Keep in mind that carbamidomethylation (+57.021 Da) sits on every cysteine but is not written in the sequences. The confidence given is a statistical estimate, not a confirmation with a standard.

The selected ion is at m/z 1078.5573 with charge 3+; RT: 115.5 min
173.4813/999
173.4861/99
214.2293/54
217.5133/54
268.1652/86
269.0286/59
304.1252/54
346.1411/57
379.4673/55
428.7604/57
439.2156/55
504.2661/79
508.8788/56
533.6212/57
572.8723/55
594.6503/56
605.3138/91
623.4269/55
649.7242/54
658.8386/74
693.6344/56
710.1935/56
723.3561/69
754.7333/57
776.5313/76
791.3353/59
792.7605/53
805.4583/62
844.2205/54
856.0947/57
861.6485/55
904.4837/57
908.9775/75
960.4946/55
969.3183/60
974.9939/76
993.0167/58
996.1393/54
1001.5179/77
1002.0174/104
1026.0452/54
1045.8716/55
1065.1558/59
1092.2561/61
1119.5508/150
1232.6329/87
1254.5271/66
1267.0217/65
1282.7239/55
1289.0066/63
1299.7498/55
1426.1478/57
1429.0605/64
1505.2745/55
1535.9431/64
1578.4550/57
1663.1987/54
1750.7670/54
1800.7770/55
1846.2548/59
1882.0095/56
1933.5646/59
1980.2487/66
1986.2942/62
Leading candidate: LTAFKPFPSAADSLEQINAISEANLTDELK
Posterior probability: 0.60
Could also be: something unlisted, 0.40
Measured neutral mass: 3232.650 Da
Annotation:
268.1652: b3-H2O
504.2661: y4
605.3138: y5
805.4583: b7
908.9775: b17++
1001.5179: b19++
1002.0174: b19++ isotope
1119.5508: y10
1232.6329: y11

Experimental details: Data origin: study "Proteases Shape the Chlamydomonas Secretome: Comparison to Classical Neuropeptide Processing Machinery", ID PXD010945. Organism(s): Chlamydomonas reinhardtii. The sample: material: soluble secretome of mating gametes; extract: SDS-PAGE gel slice, tryptic digest. The enzyme used for digestion was trypsin. MS instrument: Orbitrap Fusion | fragmentation: HCD.